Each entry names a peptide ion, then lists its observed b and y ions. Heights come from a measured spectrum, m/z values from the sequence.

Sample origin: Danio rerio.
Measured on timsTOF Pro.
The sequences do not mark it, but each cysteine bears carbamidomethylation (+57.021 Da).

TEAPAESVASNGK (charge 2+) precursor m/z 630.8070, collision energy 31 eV
• 302.135=100 [b3]
• 318.177=24 [y3]
• 405.209=34 [y4]
• 862.427=29 [y9]
• 959.479=82 [y10]
• 1030.516=66 [y11]

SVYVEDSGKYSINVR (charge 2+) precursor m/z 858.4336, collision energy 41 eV
• 274.187=43 [y2]
• 350.171=33 [b3]
• 388.230=32 [y3]
• 449.239=38 [b4]
• 501.314=8 [y4]
• 578.282=18 [b5]
• 588.346=41 [y5]
• 693.309=18 [b6]
• 751.410=100 [y6]
• 780.341=26 [b7]
• 837.362=24 [b8]
• 879.505=27 [y7]
• 936.526=22 [y8]
• 965.457=33 [b9]
• 1023.558=31 [y9]
• 1138.585=46 [y10]
• 1267.628=48 [y11]
• 1366.696=7 [y12]
• 1529.759=24 [y13]

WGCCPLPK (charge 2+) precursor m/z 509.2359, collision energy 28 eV
• 244.108=12 [b2]
• 244.166=100 [y2]
• 357.250=15 [y3]
• 404.139=27 [b3]
• 454.302=52 [y4]
• 564.169=25 [b4]
• 614.333=10 [y5]
• 661.222=14 [b5]
• 774.306=8 [b6]
• 774.364=18 [y6]
• 831.385=17 [y7]
• 871.359=16 [b7]

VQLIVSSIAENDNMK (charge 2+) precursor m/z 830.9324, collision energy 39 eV
• 228.134=20 [b2]
• 278.153=3 [y2]
• 341.218=100 [b3]
• 392.196=6 [y3]
• 454.302=43 [b4]
• 507.223=8 [y4]
• 553.371=10 [b5]
• 621.266=14 [y5]
• 640.403=3 [b6]
• 727.435=3 [b7]
• 750.309=6 [y6]
• 821.346=40 [y7]
• 840.519=2 [b8]
• 911.556=2 [b9]
• 934.430=5 [y8]
• 1021.462=19 [y9]
• 1040.599=1 [b10]
• 1108.494=13 [y10]
• 1207.562=1 [y11]
• 1320.646=5 [y12]
• 1433.730=1 [y13]